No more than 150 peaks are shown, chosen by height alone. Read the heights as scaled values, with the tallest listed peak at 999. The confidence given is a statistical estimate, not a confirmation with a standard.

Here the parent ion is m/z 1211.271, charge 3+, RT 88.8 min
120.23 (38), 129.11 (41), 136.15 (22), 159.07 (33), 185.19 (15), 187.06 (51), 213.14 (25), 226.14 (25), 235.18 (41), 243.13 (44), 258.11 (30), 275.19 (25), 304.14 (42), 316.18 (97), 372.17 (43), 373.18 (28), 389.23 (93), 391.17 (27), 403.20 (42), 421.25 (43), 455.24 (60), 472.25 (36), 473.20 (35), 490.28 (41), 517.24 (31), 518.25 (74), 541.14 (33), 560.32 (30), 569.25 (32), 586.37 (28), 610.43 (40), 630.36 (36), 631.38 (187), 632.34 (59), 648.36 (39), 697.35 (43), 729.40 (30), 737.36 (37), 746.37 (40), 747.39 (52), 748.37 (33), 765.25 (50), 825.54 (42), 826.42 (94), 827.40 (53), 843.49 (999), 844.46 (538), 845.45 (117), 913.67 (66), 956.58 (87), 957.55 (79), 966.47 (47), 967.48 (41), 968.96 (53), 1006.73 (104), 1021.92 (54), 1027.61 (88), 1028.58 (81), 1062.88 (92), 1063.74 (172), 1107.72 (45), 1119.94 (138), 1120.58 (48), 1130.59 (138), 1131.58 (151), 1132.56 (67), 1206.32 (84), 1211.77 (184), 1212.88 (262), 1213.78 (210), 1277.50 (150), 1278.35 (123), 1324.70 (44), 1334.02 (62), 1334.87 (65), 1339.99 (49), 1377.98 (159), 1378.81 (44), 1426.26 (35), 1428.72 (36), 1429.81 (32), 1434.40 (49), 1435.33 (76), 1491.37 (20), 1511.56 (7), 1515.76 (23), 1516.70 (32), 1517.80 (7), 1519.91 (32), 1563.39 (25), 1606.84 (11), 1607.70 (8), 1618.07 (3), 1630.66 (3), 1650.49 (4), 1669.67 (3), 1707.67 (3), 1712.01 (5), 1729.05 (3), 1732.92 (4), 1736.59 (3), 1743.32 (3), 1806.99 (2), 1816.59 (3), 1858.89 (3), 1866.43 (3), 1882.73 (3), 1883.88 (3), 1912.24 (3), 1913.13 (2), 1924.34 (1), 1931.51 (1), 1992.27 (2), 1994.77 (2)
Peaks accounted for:
275.19,y2
389.23,y3
518.25,y4
631.38,y5
746.37,y6
843.49,y7
956.58,y8
1027.61,y9
1130.59,y10
1428.72,y13
1515.76,y14
913.67,y17 2+
1062.88,y20 2+
1119.94,y21 2+
1277.50,y24 2+
1334.02,y25 2+
1434.40,y27 2+
187.06,b2
421.25,b4
966.47,b10
1806.99,b18
129.11,y1-H2O
729.40,y6-NH3
825.54,y7-H2O
826.42,y7-NH3
1324.70,y25-H2O 2+
403.20,b4-H2O
490.28,b5-H2O
747.39,b8-H2O
159.07,a2
316.18,b3-H2O or y5 2+
120.23,Imm-F
632.34,y5 iso1
827.40,y7-NH3 iso1
844.46,y7 iso1
1429.81,y13 iso1
Ranked matches: {"VSFSSSGLNSLEGEINKGPNVSGLQCAIPDLENQK": "99%"}
Bond coverage: 19 of 34; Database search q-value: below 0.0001; Stretches of unproven order: V1-S2, F3-S4, S5-L8, N9-S10, E12-E14, N16-G18, P19-V21, G23-Q25, Q34-K35

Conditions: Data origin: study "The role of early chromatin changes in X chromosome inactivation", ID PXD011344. The sample under study is from Mus musculus. The sample: strain: TX1072 female embryonic stem cell line or derived clone; material: embryonic stem cell nuclear extract; extract: anti-FLAG immunoprecipitation, on-bead digest. Digestion protease: trypsin. Fragmentation by HCD; spectra measured on Orbitrap Fusion. Expect fragment mass errors of up to 0.5 m/z.